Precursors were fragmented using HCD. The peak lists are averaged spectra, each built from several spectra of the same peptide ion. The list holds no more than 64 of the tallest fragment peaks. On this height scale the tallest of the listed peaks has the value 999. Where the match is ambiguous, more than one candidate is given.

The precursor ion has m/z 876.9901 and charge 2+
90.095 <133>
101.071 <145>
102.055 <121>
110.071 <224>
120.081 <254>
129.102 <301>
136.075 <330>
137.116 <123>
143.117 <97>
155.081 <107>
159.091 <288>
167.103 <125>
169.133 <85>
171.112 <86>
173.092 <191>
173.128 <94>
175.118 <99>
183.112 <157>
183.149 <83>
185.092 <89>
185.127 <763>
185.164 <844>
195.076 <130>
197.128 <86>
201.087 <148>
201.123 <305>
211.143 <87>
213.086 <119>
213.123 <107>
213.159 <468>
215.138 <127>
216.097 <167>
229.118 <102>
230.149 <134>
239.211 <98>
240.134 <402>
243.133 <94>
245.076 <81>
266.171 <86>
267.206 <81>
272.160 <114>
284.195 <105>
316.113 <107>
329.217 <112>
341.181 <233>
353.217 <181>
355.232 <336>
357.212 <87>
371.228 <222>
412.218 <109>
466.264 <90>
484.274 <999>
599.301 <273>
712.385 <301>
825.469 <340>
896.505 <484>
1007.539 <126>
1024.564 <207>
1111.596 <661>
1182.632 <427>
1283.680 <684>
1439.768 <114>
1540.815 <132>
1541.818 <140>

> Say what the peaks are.
185.127: y1 +R(+10.01)
284.195: y2 +V
355.232: y3 +A
484.274: y4 +E
599.301: y5 +D
712.385: y6 +L
825.469: y7 +L
896.505: y8 +A
1024.564: y9 +Q
1111.596: y10 +S
1182.632: y11 +A
1283.680: y12 +T
1439.768: y14 +GV
1540.815: y15 +T
213.159: b2 +IV
371.228: b4 +TG
466.264: y4-H2O
1007.539: y9-NH3
353.217: b4-H2O
185.164: a2
143.117: int(AV-CO)
155.081: int(TA-H2O)
171.112: int(AV)
173.092: int(TA)
173.128: int(VT-CO)
183.112: int(VT-H2O)
201.087: int(EA)
201.123: int(VT)
216.097: int(SQ)
229.118: int(LD)
245.076: int(DE)
272.160: int(VTA)
316.113: int(DEA)
357.212: int(VTGV)
101.071: imm(Q)
102.055: imm(E)
1541.818: y15 isotope

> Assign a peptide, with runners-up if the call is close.
IVTGVTASQALLDEAVR(+10.01) (99%)

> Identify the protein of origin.
GTP cyclohydrolase 1 type 2 homolog (ybgI, P0AFP6), residues 38 to 54.

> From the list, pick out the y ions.
y1, y2, y3, y4, y5, y6, y7, y8, y9, y10, y11, y12, y14 and y15.